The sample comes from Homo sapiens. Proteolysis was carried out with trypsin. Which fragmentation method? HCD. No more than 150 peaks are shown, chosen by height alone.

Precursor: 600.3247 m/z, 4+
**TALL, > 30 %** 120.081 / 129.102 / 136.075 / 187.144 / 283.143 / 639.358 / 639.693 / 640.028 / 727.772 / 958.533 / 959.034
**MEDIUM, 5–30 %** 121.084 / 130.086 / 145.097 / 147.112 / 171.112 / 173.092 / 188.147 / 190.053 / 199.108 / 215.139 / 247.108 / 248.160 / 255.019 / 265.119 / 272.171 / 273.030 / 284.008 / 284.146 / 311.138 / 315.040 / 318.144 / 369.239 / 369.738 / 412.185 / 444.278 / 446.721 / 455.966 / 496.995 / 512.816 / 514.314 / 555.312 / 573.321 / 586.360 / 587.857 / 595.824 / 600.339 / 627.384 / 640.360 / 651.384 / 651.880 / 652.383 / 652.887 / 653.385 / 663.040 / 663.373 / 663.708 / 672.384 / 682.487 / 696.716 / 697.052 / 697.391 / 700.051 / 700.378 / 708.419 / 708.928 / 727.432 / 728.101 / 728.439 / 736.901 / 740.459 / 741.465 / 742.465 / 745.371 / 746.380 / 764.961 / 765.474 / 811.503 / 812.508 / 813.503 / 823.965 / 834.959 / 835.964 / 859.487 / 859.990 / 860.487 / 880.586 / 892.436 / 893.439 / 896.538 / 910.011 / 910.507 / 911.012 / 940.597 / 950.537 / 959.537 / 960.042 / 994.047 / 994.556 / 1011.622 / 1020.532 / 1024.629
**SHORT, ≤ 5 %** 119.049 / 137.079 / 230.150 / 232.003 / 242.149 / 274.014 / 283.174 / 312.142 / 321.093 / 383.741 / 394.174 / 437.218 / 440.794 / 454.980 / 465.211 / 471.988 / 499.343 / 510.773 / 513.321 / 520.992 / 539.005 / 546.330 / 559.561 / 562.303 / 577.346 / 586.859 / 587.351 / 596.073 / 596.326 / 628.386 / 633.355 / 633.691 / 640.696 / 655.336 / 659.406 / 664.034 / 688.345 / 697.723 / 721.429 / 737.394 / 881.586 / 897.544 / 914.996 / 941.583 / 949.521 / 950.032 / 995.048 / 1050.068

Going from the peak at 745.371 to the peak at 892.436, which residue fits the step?
A difference of 147.065 is observed; it matches phenylalanine (F), residue mass 147.068.

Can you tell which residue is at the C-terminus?
K, lysine.

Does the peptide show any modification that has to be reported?
No reportable modification.

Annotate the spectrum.
147.112 (y(1)) | 248.160 (y(2)) | 444.278 (y(4)) | 573.321 (y(5)) | 688.345 (y(6)) | 745.371 (y(7)) | 892.436 (y(8)) | 446.721 (y(8)++) | 1020.532 (y(9)) | 510.773 (y(9)++) | 823.965 (y(14)++) | 859.487 (y(15)++) | 910.011 (y(16)++) | 958.533 (y(17)++) | 639.358 (y(17)+++) | 994.047 (y(18)++) | 663.040 (y(18)+++) | 696.716 (y(19)+++) | 311.138 (b(2)) | 412.185 (b(3)) | 129.102 (y(1)-H2O) | 130.086 (y(1)-NH3) | 230.150 (y(2)-H2O) | 555.312 (y(5)-H2O) | 949.521 (y(17)-H2O++) | 394.174 (b(3)-H2O) | 465.211 (b(4)-H2O) | 283.143 (a(2)) | 595.824 (precursor-H2O++++) | 596.073 (precursor-NH3++++) | 145.097 (internal-TA-CO) | 171.112 (internal-PT-CO) | 173.092 (internal-TA) | 199.108 (internal-PT) | 247.108 (internal-YT-H2O) | 265.119 (internal-YT) | 514.314 (internal-RLLM) | 120.081 (immonium F) | 136.075 (immonium Y) | 121.084 (immonium F M+1) | 137.079 (immonium Y M+1) | 284.146 (a(2) M+1) | 312.142 (b(2) M+1) | 596.326 (precursor-NH3++++ M+1) | 639.693 (y(17)+++ M+1) | 640.028 (y(17)+++ M+2) | 640.360 (y(17)+++ M+3) | 663.373 (y(18)+++ M+1) | 663.708 (y(18)+++ M+2) | 697.052 (y(19)+++ M+1) | 697.391 (y(19)+++ M+2) | 697.723 (y(19)+++ M+3) | 746.380 (y(7) M+1) | 859.990 (y(15)++ M+1) | 860.487 (y(15)++ M+2) | 893.439 (y(8) M+1) | 910.507 (y(16)++ M+1) | 911.012 (y(16)++ M+2) | 959.034 (y(17)++ M+1) | 959.537 (y(17)++ M+2) | 960.042 (y(17)++ M+3) | 994.556 (y(18)++ M+1)

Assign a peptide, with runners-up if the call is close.
1) FYTAPTAIRLLMKFGDEPVTK, high

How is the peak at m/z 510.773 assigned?
m/z: 510.773 | Ion: y(9)++ | Description: the last 9 residues (KFGDEPVTK), charge 2+

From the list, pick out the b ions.
b2 and b3.

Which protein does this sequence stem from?
Acetyl-coenzyme A synthetase, cytoplasmic (ACSS2, Q9NR19), residues 406 to 426.

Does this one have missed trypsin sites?
2, located after R9 and K13.